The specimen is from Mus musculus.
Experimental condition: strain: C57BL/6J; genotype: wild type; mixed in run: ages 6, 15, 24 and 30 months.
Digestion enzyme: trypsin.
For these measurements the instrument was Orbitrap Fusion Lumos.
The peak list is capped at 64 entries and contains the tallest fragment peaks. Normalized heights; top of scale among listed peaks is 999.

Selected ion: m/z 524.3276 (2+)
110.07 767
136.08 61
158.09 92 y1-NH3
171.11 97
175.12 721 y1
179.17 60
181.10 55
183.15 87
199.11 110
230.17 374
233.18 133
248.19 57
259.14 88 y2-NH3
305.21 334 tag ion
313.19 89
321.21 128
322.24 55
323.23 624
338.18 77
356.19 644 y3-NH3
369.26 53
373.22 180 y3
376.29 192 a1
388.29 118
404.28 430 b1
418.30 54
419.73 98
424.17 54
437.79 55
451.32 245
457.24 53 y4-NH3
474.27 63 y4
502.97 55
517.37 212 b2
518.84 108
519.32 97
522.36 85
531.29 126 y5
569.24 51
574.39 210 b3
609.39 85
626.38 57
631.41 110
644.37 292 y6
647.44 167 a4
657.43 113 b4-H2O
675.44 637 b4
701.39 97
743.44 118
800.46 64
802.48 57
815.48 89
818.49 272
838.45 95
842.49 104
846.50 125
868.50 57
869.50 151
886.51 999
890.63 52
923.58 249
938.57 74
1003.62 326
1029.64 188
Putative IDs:
* (+304.21)-VLGTPTR, almost certain, 99%
Elemental formula: C40[13C]7H83N11[15N]2O13
Theoretical neutral mass: 1046.6409 Da
Mass error: -0.2 ppm
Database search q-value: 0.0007
Neutral mass: 1046.641 Da
Order taken from the database: P5-T6